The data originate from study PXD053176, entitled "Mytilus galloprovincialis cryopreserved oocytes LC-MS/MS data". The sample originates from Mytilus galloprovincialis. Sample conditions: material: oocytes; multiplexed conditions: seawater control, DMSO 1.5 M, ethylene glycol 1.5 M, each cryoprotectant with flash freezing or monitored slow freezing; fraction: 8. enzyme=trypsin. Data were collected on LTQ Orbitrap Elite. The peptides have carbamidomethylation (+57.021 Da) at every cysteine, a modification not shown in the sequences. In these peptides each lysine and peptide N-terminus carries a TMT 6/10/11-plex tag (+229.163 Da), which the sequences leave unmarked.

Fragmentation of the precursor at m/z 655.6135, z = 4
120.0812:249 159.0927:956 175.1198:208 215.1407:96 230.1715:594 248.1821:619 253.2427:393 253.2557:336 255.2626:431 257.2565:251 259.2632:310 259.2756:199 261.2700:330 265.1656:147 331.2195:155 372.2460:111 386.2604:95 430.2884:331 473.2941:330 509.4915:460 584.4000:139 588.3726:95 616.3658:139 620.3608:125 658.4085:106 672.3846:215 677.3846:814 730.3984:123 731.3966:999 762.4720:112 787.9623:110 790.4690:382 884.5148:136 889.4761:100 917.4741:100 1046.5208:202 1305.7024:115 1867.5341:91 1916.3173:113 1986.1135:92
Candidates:
1) TVWDWELMNSVKPIWTR (prob. 0.99)
Modifications: only the fixed ones | Chemical formula: C117[13C]8H189N27[15N]2O30S | Calculated mass: 2618.4085 Da | Error: +6.3 ppm | Share of listed intensity explained: 39% | Cleavages seen: 8 of 16 | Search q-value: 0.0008 | Order taken from the database: L7-K12, P13-T16
Identified fragments: 159.0927 (immonium W), 175.1198 (y1), 230.1715 (tag ion), 331.2195 (b1), 430.2884 (b2), 588.3726 (a3), 616.3658 (b3), 658.4085 (internal NSVK), 672.3846 (y5), 731.3966 (b4), 889.4761 (a5), 917.4741 (b5), 1046.5208 (b6)